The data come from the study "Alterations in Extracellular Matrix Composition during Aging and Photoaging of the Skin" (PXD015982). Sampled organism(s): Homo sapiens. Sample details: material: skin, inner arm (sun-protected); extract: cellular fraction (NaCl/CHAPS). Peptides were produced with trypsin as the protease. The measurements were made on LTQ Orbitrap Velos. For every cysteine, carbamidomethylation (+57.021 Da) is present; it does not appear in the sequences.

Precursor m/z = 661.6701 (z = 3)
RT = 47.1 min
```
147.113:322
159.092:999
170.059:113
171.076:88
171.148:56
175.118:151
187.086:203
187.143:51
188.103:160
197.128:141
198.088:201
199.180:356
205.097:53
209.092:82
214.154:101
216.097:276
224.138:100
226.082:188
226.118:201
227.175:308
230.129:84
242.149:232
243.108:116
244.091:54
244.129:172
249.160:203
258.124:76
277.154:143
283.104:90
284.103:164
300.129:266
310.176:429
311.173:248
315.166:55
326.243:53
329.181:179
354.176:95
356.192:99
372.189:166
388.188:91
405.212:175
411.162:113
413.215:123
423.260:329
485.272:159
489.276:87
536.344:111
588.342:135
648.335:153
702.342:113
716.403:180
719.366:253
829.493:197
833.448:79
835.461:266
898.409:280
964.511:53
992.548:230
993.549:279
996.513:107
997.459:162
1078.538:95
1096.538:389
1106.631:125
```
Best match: DKQLYAWNEGNQIIYK - confident, 99%
Modified residues: none; Molecular formula: C91H135N23O27; Theoretical neutral mass: 1981.9898 Da; Mass error: -0.7 ppm; Matched intensity: 39%; Bonds covered: 11 of 15; Protein match: Olfactomedin-like protein 1 (OLFML1, Q6UWY5); Protein positions: 377-392
Labelled peaks: {"147.11": "y1", "310.18": "y2", "423.26": "y3", "536.34": "y4", "835.46": "y7", "964.51": "y8", "244.13": "b2", "372.19": "b3", "485.27": "b4", "648.34": "b5", "719.37": "b6", "226.12": "b2-H2O", "354.18": "b3-H2O", "702.34": "b6-NH3", "300.13": "internal GNQ", "356.19": "internal NQI", "405.21": "internal QLY", "413.22": "internal GNQI", "159.09": "immonium W"}